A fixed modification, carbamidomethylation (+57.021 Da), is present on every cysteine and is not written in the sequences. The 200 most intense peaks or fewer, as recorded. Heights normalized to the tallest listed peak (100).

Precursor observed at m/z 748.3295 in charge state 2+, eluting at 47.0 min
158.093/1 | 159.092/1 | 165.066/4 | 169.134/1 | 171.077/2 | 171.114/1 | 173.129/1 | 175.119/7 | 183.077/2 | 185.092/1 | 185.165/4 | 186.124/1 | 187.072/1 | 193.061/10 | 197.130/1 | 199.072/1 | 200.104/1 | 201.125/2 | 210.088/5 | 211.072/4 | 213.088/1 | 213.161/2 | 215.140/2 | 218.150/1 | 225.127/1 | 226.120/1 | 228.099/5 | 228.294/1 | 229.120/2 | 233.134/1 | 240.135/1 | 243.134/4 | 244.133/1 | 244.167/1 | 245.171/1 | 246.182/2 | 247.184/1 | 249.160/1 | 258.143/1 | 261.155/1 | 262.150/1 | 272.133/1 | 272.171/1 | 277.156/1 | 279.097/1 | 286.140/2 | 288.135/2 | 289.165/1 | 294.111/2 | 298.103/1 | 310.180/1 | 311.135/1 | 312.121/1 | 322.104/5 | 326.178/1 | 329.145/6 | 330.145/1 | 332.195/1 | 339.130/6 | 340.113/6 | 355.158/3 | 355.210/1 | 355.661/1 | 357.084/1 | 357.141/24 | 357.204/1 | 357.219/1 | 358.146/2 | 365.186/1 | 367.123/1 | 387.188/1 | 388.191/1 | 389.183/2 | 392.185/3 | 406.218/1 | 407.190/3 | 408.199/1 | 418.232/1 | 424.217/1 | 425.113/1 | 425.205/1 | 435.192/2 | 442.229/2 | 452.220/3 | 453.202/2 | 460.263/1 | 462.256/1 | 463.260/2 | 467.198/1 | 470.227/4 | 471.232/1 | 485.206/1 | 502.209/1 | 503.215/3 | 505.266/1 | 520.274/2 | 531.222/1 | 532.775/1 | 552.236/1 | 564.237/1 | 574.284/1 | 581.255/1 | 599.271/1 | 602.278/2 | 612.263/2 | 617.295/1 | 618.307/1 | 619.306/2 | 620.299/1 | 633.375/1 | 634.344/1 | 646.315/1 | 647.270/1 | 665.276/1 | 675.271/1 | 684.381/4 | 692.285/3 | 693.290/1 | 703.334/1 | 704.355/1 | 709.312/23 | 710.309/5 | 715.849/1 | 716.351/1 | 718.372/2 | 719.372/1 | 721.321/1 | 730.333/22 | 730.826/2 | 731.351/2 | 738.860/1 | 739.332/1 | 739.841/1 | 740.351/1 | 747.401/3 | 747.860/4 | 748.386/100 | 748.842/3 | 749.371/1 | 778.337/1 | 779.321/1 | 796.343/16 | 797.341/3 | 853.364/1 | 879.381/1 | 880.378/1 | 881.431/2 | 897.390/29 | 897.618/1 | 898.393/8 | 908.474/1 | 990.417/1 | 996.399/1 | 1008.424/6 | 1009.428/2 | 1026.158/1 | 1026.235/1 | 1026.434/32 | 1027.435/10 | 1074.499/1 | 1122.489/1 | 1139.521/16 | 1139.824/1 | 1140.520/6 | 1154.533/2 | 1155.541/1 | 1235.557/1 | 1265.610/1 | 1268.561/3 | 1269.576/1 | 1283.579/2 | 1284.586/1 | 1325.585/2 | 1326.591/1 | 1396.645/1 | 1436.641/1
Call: [Acetyl]-QGEIETSPCYNR (very likely)
Elemental formula: C61H94N18O24S | Monoisotopic mass: 1494.6409 Da | Cleavages seen: 10 of 11 | Source protein: Immulectin (692630, Q7Z1E5) | Observed mass: 1494.644 Da
Peaks accounted for: 158.093 is y(1)-NH3, 171.077 is b(1), 175.119 is y(1), 185.092 is int SP, 187.072 is int GE, 200.104 is a(2), 210.088 is b(2)-H2O, 211.072 is b(2)-NH3, 215.140 is int EI-CO, 228.099 is b(2), 243.134 is int EI, 272.133 is y(2)-NH3, 286.140 is int TSP, 289.165 is y(2), 329.145 is a(3), 330.145 is a(3) 13C, 339.130 is b(3)-H2O, 340.113 is b(3)-NH3, 357.141 is b(3), 358.146 is b(3) 13C, 442.229 is a(4), 453.202 is b(4)-NH3, 470.227 is b(4), 471.232 is b(4) 13C, 581.255 is b(5)-H2O, 599.271 is b(5), 612.263 is y(4), 692.285 is y(5)-NH3, 693.290 is y(5)-NH3 13C, 709.312 is y(5), 710.309 is y(5) 13C, 739.332 is prec-H2O 2+, 778.337 is y(6)-H2O, 779.321 is y(6)-NH3, 796.343 is y(6), 797.341 is y(6) 13C, 879.381 is y(7)-H2O, 880.378 is y(7)-H2O 13C, 897.390 is y(7), 898.393 is y(7) 13C, 1008.424 is y(8)-H2O, 1009.428 is y(8)-H2O 13C, 1026.434 is y(8), 1027.435 is y(8) 13C, 1122.489 is y(9)-NH3, 1139.521 is y(9), 1140.520 is y(9) 13C, 1268.561 is y(10), 1325.585 is y(11), 1326.591 is y(11) 13C

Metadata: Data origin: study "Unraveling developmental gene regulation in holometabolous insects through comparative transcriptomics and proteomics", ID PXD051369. The sample was prepared from Bombyx mori. Sample conditions: material: whole animal; time: pupa, day 3 post-pupation; stage: pupa. Digest: trypsin. Recorded with HCD fragmentation (instrument: Orbitrap Exploris 480).